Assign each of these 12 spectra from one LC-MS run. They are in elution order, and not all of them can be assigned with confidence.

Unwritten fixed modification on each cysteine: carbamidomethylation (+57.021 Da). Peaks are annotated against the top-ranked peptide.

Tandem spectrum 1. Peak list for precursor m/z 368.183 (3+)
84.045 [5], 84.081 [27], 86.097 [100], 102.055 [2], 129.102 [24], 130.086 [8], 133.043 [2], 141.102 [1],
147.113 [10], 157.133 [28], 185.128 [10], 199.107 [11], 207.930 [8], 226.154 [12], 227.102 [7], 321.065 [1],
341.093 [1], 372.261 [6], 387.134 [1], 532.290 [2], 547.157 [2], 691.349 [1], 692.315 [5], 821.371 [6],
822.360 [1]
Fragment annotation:
mz,ion
84.045,Imm-E-H2O
84.081,Imm-K-NH3
86.097,Imm-L/I
102.055,Imm-E
129.102,y1-H2O
130.086,y1-NH3
133.043,Imm-C(cam)
147.113,y1
157.133,a2
185.128,b2
199.107,int PE-CO
226.154,int PK
227.102,int PE
321.065,int CC
372.261,y3
387.134,int PEC
532.290,y4
692.315,y5
821.371,y6
Top hit: LAPECCPKK - 99%
Mods: only the fixed ones
Backbone bonds with an ion: 6 of 8
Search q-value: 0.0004
Precursor neutral mass: 1101.527 Da

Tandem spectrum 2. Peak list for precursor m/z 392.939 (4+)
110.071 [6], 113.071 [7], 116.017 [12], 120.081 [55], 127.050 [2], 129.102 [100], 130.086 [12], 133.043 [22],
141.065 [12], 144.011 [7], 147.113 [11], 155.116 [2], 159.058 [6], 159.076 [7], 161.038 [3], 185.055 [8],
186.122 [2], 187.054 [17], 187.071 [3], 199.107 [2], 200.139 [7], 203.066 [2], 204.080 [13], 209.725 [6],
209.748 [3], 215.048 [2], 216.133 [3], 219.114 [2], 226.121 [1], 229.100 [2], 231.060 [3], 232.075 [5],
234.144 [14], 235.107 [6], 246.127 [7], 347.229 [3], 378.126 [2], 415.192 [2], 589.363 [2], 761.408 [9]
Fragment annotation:
mz,ion
120.081,Imm-F
129.102,y1-H2O
130.086,y1-NH3
133.043,a1
147.113,y1
204.080,a2
216.133,y2-H2O
232.075,b2
234.144,y2
347.229,y3
378.126,int DDF
589.363,y6
761.408,y8
Top hit: CADDFAKGDGGKISK - 90%
Mods: only the fixed ones
Backbone bonds with an ion: 6 of 14
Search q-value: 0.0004
Precursor neutral mass: 1567.727 Da

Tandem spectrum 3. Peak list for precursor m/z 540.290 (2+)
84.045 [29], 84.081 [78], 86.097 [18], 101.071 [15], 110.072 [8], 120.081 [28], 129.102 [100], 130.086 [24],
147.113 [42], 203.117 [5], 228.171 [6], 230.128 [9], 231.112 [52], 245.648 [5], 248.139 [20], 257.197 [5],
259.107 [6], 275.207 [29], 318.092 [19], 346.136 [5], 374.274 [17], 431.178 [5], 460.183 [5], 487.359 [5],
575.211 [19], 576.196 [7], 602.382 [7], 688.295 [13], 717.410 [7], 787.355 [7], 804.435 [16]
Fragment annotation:
mz,ion
84.045,Imm-Q-NH3
84.081,Imm-K-NH3
86.097,Imm-L/I
101.071,a1
120.081,Imm-F
129.102,y1-H2O
130.086,y1-NH3
147.113,y1
228.171,int VK
248.139,a2
257.197,y2-H2O
259.107,b2-NH3
275.207,y2
318.092,int SDD
346.136,b3-NH3
374.274,y3
431.178,int SDDI
460.183,b4-H2O
487.359,y4
575.211,b5-H2O
576.196,b5-NH3
602.382,y5
688.295,b6-H2O
717.410,y6
787.355,b7-H2O
804.435,y7
Top hit: QFSDDIVKK - 99%
Mods: none
Backbone bonds with an ion: 7 of 8
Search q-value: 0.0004
Precursor neutral mass: 1078.565 Da

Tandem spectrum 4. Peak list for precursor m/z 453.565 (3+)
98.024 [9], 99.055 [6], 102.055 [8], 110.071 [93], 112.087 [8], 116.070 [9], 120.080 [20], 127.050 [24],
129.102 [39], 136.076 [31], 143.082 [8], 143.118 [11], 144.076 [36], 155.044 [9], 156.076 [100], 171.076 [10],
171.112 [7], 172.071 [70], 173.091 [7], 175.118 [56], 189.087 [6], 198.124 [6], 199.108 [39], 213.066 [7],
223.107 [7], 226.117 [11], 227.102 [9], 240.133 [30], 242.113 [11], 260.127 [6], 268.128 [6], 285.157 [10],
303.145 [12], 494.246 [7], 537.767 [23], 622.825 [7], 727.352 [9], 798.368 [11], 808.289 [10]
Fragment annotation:
mz,ion
112.087,Imm-R-NH3
136.076,Imm-Y
144.076,a2
155.044,b2-NH3
172.071,b2
175.118,y1
268.128,b3-NH3
285.157,b3
494.246,y8 2+
537.767,y9 2+
622.825,y11 2+
727.352,y5-NH3
Top hit: NGISTAASYYRR - 90%
Mods: none
Backbone bonds with an ion: 5 of 11
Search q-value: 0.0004
Precursor neutral mass: 1357.673 Da

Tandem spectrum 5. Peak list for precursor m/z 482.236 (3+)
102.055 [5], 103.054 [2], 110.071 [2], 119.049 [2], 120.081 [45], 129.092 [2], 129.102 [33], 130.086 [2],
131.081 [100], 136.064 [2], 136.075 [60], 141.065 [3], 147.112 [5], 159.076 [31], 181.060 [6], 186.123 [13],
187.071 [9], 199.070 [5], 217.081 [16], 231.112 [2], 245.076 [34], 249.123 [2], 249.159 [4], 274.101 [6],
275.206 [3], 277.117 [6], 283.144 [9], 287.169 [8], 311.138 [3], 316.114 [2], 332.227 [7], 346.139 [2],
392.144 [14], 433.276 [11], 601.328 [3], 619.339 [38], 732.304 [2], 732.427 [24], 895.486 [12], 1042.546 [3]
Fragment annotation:
mz,ion
102.055,Imm-E
120.081,Imm-F
129.102,y1-H2O
130.086,y1-NH3
131.081,a2
136.075,Imm-Y
141.065,b2-H2O
147.112,y1
159.076,b2
186.123,int GK
187.071,int AD
217.081,int DE-CO
245.076,int DE
249.123,int EF-CO
274.101,b3
275.206,y2
277.117,int EF
283.144,int FY-CO
287.169,int TGK
311.138,int FY
316.114,int ADE
332.227,y3
392.144,int DEF
433.276,y4
601.328,y6-H2O
619.339,y6
732.427,y7
895.486,y8
1042.546,y9
Top hit: SADEFYLGETGKK - 99%
Mods: none
Backbone bonds with an ion: 10 of 12
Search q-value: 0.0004
Precursor neutral mass: 1443.686 Da

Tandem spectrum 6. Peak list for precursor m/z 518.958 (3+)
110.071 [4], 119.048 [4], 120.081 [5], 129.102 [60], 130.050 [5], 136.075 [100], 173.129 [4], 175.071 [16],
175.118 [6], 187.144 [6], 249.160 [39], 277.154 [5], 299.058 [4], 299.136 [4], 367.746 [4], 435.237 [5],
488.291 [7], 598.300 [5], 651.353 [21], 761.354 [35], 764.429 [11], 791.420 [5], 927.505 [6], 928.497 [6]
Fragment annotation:
mz,ion
129.102,y1-H2O
136.075,Imm-Y
175.071,a2
249.160,int YI-CO
277.154,int YI
488.291,y4
651.353,y5
764.429,y6
791.420,b7
927.505,y7
Top hit: DSLALKYIYANRK - 90%
Mods: none
Backbone bonds with an ion: 4 of 12
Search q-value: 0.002
Precursor neutral mass: 1553.852 Da

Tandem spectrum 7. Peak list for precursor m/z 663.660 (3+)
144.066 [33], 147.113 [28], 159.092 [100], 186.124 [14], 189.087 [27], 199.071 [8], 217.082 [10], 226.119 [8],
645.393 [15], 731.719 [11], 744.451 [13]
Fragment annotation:
mz,ion
147.113,y1
159.092,Imm-W
186.124,int GK
189.087,a2
199.071,b2-H2O
217.082,b2
645.393,y6
744.451,y7
Top hit: DTDGKYYDTWVDKGVVK - 90%
Mods: none
Backbone bonds with an ion: 4 of 16
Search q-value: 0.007
Precursor neutral mass: 1987.958 Da

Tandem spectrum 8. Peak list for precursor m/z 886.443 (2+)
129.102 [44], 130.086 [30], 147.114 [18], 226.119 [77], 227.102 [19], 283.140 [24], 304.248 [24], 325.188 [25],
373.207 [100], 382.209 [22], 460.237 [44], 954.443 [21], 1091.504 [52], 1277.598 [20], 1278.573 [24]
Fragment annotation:
mz,ion
129.102,y1-H2O
130.086,y1-NH3
147.114,y1
226.119,int PQ
227.102,int PE
283.140,int GPQ
325.188,int PQV
373.207,y3
382.209,int GPQV
460.237,y4
954.443,y8
1091.504,y9
1277.598,y10
Top hit: IGPQVWHFAEFSPEK - 90%
Mods: none
Backbone bonds with an ion: 6 of 14
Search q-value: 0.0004
Precursor neutral mass: 1770.871 Da

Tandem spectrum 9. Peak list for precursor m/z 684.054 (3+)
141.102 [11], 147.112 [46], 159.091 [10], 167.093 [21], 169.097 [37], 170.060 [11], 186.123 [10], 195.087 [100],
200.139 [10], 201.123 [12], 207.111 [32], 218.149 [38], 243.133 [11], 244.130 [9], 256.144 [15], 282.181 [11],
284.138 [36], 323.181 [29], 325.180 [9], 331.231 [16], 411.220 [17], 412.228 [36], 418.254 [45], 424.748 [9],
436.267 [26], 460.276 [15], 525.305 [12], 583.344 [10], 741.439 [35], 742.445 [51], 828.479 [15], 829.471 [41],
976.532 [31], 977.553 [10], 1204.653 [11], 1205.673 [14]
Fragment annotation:
mz,ion
141.102,int PA-CO
147.112,y1
159.091,Imm-W
167.093,a2
169.097,int PA
186.123,int GK
195.087,b2
200.139,y2-H2O
201.123,y2-NH3
218.149,y2
243.133,int IE
244.130,int KD
256.144,int PW-CO
282.181,int PAI
284.138,int PW
323.181,b3
331.231,y3
411.220,int PAIE
418.254,b4-H2O
436.267,b4
460.276,y4
741.439,y7
828.479,y8
829.471,b7-H2O
1204.653,b10-H2O
Top hit: HGKLPWKDLFSPAIELAK - 99%
Mods: none
Backbone bonds with an ion: 9 of 17
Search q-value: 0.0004
Precursor neutral mass: 2049.140 Da

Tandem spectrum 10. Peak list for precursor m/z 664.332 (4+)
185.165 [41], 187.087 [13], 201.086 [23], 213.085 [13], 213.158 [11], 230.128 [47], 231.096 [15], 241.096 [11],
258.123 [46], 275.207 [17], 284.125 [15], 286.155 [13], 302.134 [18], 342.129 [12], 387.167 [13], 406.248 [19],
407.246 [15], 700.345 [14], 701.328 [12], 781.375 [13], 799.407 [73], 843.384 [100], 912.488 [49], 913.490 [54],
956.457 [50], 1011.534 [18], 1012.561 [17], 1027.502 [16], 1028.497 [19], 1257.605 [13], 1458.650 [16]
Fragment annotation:
mz,ion
185.165,a2
201.086,int AE
213.085,int ET-H2O
213.158,b2
230.128,int WA-CO
231.096,int ET
258.123,int WA
275.207,y2
284.125,int AET-H2O
286.155,int VW
302.134,int AET
387.167,int WAE
406.248,y3
407.246,b4
799.407,b7
843.384,y7
912.488,b8
913.490,b8 isotope
956.457,y8
1027.502,y9
1028.497,y9 isotope
1257.605,y11
Top hit: VIGHYTQLVWAETEAIGCGYMKK - 90%
Mods: only the fixed ones
Backbone bonds with an ion: 10 of 22
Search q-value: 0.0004
Precursor neutral mass: 2653.299 Da

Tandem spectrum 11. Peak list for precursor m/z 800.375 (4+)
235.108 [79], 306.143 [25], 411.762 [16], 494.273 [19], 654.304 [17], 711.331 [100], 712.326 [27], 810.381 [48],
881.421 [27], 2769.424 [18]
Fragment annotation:
mz,ion
235.108,b2
306.143,b3
494.273,y4
654.304,y5
711.331,y6
810.381,y7
881.421,y8
Top hit: SFASPGGPMIGHYTQVAWAETEAVGCGYVR - 60%; or something unlisted - 40%
Precursor neutral mass: 3197.471 Da

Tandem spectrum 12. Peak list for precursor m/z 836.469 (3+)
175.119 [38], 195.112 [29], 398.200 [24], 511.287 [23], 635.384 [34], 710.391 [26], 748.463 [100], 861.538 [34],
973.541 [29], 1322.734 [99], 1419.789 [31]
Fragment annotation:
mz,ion
175.119,y1
195.112,int PP
511.287,b6-H2O
635.384,y5
710.391,y13 2+
748.463,y6
861.538,y7
973.541,b10-H2O
1322.734,y12
1419.789,y13
Top hit: LSGGLTLYSVPPPGSGYILSFILR - 90%
Mods: none
Backbone bonds with an ion: 6 of 23
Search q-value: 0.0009
Precursor neutral mass: 2506.385 Da

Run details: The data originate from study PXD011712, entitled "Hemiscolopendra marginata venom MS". Material from Hemiscolopendra marginata was analysed. Sample conditions: material: whole venom; treatment: spiked with E. coli protein standards. Digestion: trypsin. Instrument: Q Exactive.